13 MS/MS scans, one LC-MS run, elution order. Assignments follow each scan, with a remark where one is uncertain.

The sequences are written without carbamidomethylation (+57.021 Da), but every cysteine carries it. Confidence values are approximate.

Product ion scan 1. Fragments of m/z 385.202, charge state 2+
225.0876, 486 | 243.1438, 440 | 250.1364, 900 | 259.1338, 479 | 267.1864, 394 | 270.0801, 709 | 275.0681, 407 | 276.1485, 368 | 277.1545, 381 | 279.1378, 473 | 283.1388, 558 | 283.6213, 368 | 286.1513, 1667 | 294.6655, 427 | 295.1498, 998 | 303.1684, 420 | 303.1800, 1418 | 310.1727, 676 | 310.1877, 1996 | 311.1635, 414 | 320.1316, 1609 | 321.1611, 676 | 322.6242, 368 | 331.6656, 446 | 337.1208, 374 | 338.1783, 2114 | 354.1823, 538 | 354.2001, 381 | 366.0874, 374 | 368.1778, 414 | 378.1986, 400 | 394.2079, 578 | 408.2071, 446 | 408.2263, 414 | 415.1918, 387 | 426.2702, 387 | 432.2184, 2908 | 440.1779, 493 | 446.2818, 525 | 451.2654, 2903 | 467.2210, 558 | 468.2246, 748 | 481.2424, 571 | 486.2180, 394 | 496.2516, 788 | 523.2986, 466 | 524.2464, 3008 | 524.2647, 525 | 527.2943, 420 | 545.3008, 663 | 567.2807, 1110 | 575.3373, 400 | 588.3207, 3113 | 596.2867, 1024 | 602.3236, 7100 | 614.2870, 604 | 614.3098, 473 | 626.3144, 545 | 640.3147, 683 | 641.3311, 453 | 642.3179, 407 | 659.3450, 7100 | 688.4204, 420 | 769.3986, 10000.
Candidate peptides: {"LHSEAGR": "60%"}
Peak identities: y3-NH3 at 286.15, y3 at 303.18, a3 at 310.19, b3 at 338.18, y4-NH3 at 415.19, y4 at 432.22, b4 at 467.22, prec at 769.40

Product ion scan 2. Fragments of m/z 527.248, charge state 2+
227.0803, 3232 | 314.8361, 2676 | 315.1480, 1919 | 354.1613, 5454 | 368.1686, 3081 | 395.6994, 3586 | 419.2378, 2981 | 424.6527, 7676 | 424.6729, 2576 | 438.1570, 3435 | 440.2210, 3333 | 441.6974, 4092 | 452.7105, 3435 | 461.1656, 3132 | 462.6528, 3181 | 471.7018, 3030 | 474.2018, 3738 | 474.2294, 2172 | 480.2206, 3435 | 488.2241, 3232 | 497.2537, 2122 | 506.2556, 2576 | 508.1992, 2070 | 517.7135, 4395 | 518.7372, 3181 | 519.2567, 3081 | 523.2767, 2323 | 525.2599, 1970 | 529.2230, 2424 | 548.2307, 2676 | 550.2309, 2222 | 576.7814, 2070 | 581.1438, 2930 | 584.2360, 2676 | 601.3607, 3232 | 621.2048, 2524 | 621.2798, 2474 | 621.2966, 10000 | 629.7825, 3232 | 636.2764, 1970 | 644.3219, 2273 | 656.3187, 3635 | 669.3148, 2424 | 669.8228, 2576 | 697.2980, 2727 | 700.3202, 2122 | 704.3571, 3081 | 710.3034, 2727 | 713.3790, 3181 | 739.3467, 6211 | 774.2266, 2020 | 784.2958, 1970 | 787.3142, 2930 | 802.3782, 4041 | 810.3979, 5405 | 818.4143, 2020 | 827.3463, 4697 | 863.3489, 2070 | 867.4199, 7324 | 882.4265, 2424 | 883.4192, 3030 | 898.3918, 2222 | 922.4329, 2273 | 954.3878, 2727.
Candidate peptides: {"WGACYVAAR": "90%"}
Peak identities: b3 at 315.15, prec-NH3^2 at 518.74, y6 at 739.35, y7 at 810.40, y8 at 867.42

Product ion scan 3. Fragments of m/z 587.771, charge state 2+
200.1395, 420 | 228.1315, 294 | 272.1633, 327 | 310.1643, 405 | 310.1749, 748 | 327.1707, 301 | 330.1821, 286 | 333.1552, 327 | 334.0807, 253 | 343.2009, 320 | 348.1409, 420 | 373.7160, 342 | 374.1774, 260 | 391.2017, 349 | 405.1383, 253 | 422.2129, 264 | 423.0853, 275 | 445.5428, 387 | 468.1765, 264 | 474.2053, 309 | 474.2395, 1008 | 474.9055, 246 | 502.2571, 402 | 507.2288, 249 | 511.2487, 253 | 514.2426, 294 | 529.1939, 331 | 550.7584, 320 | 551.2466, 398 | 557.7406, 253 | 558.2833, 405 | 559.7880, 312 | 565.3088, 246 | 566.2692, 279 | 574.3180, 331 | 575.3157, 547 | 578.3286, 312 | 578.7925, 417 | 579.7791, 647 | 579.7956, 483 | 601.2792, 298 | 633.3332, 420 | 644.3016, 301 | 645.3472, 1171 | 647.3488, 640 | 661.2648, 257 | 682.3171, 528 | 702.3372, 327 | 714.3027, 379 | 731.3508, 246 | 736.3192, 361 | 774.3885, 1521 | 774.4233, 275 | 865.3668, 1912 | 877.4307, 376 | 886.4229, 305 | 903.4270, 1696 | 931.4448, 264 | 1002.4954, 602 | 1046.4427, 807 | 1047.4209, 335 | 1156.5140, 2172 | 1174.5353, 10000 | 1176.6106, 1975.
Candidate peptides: {"KGCFGWEYK": "90%"}
Peak identities: y2 at 310.17, y5 at 682.32, b6 at 736.32, b7 at 865.37, y8 at 1046.44, prec at 1174.54
Probably co-isolated: ATVEEAVWNR, charge 2, m/z 587.80; its peaks: b6 at 601.28, y5 at 645.35, y6 at 774.39, b8 at 886.42, y7 at 903.43, y8 at 1002.50

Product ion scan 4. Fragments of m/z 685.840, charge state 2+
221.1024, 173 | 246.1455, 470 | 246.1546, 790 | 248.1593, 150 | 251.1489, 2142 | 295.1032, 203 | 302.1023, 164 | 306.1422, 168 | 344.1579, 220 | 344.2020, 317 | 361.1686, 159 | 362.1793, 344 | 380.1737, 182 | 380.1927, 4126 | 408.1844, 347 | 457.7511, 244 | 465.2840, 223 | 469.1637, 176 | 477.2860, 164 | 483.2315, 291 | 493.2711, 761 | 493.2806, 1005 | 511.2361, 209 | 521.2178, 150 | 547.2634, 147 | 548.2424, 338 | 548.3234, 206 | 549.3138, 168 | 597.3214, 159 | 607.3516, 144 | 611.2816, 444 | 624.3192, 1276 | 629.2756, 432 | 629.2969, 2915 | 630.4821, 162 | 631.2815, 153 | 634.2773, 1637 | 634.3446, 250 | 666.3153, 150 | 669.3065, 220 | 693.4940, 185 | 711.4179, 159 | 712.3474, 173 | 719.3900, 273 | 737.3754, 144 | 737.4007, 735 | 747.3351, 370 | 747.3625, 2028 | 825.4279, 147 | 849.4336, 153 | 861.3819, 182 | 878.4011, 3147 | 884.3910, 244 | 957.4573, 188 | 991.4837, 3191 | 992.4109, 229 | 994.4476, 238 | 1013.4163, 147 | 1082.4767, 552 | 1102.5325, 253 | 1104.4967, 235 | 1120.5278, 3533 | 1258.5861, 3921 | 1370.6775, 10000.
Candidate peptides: {"LHEIMISADDAR": "99%"}
Peak identities: y2 at 246.15, b2 at 251.15, y3-NH3 at 344.16, b3-H2O at 362.18, b3 at 380.19, a4 at 465.28, b4 at 493.28, int(HEIM) at 511.24, b5 at 624.32, y11^2 at 629.30, y6 at 634.28, b6-H2O at 719.39, b6 at 737.40, y7 at 747.36, y8-NH3 at 861.38, y8 at 878.40, y9 at 991.48, y10 at 1120.53, prec at 1370.68

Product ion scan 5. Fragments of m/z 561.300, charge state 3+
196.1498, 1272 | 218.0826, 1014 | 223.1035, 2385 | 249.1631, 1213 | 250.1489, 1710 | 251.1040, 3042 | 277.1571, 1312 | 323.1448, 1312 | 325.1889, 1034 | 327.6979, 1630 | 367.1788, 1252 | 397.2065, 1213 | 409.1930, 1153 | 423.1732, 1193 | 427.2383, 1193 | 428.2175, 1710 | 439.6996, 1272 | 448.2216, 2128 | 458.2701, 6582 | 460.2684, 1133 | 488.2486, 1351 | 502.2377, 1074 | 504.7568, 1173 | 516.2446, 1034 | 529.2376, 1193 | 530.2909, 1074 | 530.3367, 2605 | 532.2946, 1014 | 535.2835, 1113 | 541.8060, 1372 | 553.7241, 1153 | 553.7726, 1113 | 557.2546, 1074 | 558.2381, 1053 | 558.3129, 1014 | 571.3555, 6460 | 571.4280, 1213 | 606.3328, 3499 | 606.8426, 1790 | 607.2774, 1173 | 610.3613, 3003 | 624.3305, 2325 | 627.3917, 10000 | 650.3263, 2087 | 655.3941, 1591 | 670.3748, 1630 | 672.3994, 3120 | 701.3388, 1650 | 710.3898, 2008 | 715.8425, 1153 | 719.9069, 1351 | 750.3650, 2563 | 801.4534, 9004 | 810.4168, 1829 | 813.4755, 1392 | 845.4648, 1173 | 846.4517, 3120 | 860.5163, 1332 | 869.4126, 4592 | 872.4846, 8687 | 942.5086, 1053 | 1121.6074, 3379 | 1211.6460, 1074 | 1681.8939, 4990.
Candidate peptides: {"NMPKPATEWPNLKR": "90%"}
Peak identities: y4 at 530.34, y10^2 at 606.33, y5-NH3 at 610.36, int(PKPATE) at 624.33, y5 at 627.39, y11^2 at 670.37, y12-NH3^2 at 710.39, y6 at 813.48, b8 at 869.41, y7 at 942.51, y10 at 1211.65

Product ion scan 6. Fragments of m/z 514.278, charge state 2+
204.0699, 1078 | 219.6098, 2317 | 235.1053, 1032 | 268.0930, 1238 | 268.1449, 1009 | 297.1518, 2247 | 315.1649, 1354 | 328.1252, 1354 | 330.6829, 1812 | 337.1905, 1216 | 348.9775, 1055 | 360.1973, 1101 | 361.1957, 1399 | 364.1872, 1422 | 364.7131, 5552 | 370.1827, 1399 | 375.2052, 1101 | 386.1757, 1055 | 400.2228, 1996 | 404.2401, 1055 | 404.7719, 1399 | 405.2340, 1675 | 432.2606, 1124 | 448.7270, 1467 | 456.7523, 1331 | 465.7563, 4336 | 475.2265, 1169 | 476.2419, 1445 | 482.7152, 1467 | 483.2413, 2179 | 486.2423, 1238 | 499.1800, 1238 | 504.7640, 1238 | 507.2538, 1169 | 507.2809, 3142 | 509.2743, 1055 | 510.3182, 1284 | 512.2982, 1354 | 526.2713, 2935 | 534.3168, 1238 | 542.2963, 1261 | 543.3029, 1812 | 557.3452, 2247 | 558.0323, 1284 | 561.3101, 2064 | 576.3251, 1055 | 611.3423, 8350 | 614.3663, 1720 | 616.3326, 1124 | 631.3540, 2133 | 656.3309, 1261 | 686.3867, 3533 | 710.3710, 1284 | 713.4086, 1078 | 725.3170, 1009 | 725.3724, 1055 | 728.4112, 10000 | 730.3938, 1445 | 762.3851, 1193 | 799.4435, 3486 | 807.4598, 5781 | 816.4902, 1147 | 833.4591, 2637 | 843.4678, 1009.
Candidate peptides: {"EVAPAQWVK": "85%"}
Peak identities: y6^2 at 364.71, y7^2 at 400.22, y3 at 432.26, y4-NH3 at 543.30, y5 at 631.35, y6 at 728.41, y7 at 799.44

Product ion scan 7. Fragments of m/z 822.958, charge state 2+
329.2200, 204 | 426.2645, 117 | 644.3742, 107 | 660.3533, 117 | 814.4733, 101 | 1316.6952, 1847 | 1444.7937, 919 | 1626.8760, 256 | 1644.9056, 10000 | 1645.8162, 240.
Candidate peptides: {"SLKPGQYNLVVEAAR": "90%"}
Peak identities: b3 at 329.22, b4 at 426.26, y6 at 644.37, y12 at 1316.70, y13 at 1444.79, prec at 1644.91

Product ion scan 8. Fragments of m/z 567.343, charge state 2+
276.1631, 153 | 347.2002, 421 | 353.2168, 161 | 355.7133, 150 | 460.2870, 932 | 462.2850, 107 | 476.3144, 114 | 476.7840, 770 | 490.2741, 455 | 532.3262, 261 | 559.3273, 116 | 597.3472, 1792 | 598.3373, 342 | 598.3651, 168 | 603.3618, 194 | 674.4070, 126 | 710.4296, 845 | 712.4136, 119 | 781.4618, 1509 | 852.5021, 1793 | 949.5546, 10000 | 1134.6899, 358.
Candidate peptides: {"ALPAALHLATR": "99%"}
Peak identities: y2 at 276.16, y3 at 347.20, b4 at 353.22, y6^2 at 355.71, y4 at 460.29, int(PAALH) at 490.27, y5 at 597.35, int(PAALHL) at 603.36, b7 at 674.41, y6 at 710.43, y7 at 781.46, y8 at 852.50, y9 at 949.55

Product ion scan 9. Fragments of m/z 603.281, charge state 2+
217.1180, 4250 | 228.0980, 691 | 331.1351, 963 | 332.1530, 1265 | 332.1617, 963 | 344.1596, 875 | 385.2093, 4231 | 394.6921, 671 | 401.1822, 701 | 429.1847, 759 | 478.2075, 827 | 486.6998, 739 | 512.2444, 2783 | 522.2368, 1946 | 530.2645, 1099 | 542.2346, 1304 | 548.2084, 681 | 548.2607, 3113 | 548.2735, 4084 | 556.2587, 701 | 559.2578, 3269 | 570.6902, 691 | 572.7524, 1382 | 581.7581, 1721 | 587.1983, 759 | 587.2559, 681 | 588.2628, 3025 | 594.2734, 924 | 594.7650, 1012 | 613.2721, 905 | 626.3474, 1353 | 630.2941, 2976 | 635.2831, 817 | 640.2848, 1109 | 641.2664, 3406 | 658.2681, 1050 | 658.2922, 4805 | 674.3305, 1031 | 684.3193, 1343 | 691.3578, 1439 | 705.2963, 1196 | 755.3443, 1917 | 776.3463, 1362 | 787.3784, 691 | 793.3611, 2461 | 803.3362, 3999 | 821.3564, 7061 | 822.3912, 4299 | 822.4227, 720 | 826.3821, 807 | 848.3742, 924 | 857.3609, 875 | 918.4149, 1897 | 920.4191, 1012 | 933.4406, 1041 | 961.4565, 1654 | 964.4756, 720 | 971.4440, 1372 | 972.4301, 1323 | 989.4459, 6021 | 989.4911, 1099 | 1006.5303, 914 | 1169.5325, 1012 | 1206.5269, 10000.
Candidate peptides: {"SGAQGWAYPAPT": "99%"}
Peak identities: y2 at 217.12, int(AYP) at 332.16, b4 at 344.16, y4 at 385.21, b5 at 401.18, int(GWAY) at 478.21, y5-H2O at 530.26, y5 at 548.27, b6 at 587.26, prec-H2O^2 at 594.27, prec-NH3^2 at 594.77, b7-H2O at 640.28, b7-NH3 at 641.27, b7 at 658.29, y7-H2O at 787.38, a8 at 793.36, b8-H2O at 803.34, b8 at 821.36, b9 at 918.41, a10 at 961.46, b10-H2O at 971.44, b10-NH3 at 972.43, b10 at 989.45

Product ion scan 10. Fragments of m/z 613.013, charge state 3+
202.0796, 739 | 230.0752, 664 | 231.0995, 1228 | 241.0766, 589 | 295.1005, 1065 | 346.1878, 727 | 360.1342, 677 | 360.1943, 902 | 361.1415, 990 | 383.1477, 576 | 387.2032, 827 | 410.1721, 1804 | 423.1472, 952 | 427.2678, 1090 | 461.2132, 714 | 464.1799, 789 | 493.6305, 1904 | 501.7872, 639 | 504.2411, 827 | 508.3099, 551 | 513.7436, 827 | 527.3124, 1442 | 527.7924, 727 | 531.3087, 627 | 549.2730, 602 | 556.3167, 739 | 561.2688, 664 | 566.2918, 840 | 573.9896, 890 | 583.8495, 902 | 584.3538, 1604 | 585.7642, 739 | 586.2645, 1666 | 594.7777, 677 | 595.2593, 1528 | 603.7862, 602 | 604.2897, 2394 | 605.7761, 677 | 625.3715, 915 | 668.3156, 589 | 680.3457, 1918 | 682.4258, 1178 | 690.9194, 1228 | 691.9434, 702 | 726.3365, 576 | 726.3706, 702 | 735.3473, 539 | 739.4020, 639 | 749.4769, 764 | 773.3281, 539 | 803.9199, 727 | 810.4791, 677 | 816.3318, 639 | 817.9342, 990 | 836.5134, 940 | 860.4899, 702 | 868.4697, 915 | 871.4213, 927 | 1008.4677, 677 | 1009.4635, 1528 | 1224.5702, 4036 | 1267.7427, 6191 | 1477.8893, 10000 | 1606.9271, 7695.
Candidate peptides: {"TEEPITLEAARPQIIR": "90%"}
Peak identities: b2 at 231.10, b3 at 360.13, y7^2 at 427.27, y9^2 at 527.31, y10^2 at 583.85, y11-H2O^2 at 625.37, y12^2 at 690.92, y7-NH3 at 836.51, y11 at 1267.74, y13 at 1477.89, y14 at 1606.93

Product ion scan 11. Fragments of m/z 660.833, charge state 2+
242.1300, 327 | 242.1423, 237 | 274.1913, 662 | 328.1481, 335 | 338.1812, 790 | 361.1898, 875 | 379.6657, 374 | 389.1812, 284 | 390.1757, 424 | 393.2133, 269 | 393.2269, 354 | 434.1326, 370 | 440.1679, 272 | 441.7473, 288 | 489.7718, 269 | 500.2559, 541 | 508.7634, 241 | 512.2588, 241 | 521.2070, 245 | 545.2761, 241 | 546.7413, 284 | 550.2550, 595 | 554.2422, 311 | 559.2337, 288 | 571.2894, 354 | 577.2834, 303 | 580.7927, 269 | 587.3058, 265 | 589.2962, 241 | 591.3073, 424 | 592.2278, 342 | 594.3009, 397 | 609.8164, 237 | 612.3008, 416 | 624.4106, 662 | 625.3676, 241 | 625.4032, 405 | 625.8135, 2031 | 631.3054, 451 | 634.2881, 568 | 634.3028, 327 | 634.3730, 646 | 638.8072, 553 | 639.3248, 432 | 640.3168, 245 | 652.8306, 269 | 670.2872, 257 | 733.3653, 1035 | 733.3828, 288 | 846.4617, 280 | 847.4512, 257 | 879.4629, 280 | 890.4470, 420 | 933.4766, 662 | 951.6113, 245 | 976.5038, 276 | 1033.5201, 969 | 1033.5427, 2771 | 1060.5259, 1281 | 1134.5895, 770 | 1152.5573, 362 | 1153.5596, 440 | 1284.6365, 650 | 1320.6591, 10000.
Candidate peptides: {"WTGPSGTLQAFR": "90%"}
Peak identities: y3 at 393.23, y10-NH3^2 at 508.76, y5 at 634.37, y8 at 879.46, y9 at 976.50, y10 at 1033.54, y11 at 1134.59
Probably co-isolated: APGYSLVNMDVR, charge 2, m/z 661.33; its peaks: b4 at 389.18, b6 at 589.30, y6 at 733.37, y8 at 933.48, y10 at 1153.56

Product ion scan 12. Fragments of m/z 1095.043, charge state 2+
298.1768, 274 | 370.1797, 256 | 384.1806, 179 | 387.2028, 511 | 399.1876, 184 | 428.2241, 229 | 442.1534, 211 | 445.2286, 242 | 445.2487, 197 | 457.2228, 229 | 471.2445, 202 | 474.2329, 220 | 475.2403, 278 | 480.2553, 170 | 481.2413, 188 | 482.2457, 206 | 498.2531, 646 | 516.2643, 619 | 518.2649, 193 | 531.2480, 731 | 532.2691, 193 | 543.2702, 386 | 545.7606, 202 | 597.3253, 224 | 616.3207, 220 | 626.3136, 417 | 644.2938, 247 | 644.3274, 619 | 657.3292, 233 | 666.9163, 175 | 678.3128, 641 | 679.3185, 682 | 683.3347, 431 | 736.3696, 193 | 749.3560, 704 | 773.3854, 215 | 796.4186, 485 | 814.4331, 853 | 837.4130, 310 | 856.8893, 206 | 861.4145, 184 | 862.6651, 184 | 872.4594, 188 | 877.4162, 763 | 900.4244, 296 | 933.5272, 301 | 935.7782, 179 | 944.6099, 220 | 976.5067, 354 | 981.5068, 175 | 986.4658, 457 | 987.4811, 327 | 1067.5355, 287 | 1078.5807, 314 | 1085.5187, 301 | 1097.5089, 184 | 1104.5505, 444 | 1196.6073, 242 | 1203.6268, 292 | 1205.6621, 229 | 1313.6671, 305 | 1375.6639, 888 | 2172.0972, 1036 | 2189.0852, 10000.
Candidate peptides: {"TTLEAQGLGDVQVQAFGSPDR": "99%"}
Peak identities: b3-H2O at 298.18, y3 at 387.20, b4 at 445.23, y4 at 474.23, b5-H2O at 498.25, b5 at 516.26, y5 at 531.25, b6-H2O at 626.31, b6 at 644.33, y6 at 678.31, y13-H2O^2 at 679.32, b7-H2O at 683.33, y14-NH3^2 at 736.37, y7 at 749.36, y15^2 at 773.39, b8-H2O at 796.42, b8 at 814.43, y16^2 at 837.41, y8 at 877.42, b10 at 986.47, b11-H2O at 1067.54, y10 at 1104.55, y11 at 1203.63, y13 at 1375.66, prec at 2189.09

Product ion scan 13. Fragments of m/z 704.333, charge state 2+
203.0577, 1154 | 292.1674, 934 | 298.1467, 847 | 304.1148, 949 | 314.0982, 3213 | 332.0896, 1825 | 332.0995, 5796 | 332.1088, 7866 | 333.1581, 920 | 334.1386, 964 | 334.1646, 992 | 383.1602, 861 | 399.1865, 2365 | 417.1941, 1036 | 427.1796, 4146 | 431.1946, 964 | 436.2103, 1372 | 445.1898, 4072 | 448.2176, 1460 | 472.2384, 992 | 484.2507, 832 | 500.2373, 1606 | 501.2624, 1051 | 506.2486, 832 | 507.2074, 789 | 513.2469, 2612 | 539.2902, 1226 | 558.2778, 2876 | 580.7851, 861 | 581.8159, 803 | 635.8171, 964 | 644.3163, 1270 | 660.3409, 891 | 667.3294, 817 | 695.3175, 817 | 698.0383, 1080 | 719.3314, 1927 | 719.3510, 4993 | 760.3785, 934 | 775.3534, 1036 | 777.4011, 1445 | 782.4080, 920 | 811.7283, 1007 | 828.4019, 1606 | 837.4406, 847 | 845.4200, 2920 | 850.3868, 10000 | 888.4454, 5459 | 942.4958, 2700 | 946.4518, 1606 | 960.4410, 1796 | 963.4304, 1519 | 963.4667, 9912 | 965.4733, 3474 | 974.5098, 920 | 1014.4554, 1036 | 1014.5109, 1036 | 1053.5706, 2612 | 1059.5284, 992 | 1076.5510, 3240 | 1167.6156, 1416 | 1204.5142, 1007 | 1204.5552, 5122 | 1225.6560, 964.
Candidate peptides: {"DDTILMRDPFQG": "99%"}
Peak identities: a3 at 304.11, b3-H2O at 314.10, b3 at 332.11, y3-NH3 at 334.14, a4 at 417.19, b4-H2O at 427.18, y4-NH3 at 431.19, b4 at 445.19, y4 at 448.22, b5 at 558.28, y10-NH3^2 at 580.79, prec-H2O^2 at 695.32, y6 at 719.35, b7-NH3 at 828.40, b7 at 845.42, y7 at 850.39, y8-NH3 at 946.45, b8 at 960.44, y8 at 963.47, y9-NH3 at 1059.53, y9 at 1076.55, b10 at 1204.56

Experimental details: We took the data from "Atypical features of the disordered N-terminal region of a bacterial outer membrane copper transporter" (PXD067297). Derived from Caulobacter vibrioides NA1000. Caulobacter vibrioides strains with mutated or truncated PcoB (outer membrane copper transporter) and PcoA were compared by proteomics of periplasmic/outer membrane fractions. The study asks how the PcoB N-terminal domain affects PcoA and PcoB abundance and stability. Sample conditions: strain: NA1000; medium: PYE. Peptides were generated by digestion with trypsin. Acquired on timsTOF Pro.